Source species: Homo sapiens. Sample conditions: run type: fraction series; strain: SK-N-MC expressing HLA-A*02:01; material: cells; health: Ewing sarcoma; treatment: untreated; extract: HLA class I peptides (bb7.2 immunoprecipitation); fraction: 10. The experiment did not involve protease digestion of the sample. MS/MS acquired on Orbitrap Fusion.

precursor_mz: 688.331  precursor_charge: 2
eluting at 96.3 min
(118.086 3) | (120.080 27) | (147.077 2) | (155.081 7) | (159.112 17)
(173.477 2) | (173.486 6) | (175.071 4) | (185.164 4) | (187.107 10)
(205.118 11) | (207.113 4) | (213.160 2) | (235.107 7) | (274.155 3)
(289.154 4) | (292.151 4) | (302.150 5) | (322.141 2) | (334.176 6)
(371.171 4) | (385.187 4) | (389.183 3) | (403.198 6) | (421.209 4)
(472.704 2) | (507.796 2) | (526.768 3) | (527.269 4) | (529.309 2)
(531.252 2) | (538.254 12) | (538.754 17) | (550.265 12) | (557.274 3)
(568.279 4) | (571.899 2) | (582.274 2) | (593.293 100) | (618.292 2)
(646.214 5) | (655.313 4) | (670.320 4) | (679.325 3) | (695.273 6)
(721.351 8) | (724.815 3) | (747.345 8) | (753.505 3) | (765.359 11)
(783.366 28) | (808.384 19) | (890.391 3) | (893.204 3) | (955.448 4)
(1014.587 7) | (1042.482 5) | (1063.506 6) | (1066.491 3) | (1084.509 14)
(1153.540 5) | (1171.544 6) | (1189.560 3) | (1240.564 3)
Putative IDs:
- SVFSFSQPGFSSV, probability 99%
Molecular formula: C64H90N14O20; Theoretical neutral mass: 1374.6456 Da; Share of listed intensity explained: 73%; Protein match: Nuclear pore complex protein Nup214 (NUP214, P35658); Location: 1741-1753; Taxon: Homo sapiens; Measured neutral mass: 1374.647 Da; Order not fixed by the main ion series: S1-V2, P8-F10
Ions assigned: 593.293 = y6, 783.366 = b7, 120.080 = F immonium, 808.384 = y8, 159.112 = a2, 1084.509 = b10, 550.265 = b5-H2O, 205.118 = y2, 765.359 = b7-H2O, 187.107 = b2, 721.351 = y7, 235.107 = internal-FS, 155.081 = internal-PG, 334.176 = b3, 403.198 = b4-H2O, 1171.544 = b11, 1042.482 = y10, 302.150 = internal-PGF, 1153.540 = b11-H2O, 655.313 = b6, 955.448 = y9, 207.113 = internal-FS-CO, 175.071 = internal-SS, 421.209 = b4, 568.279 = b5, 292.151 = y3, 118.086 = y1, 389.183 = internal-PGFS, 1240.564 = b12-H2O, 1189.560 = y11, 1066.491 = b10-H2O, 679.325 = precursor-H2O^2, 147.077 = internal-SS-CO, 322.141 = internal-SFS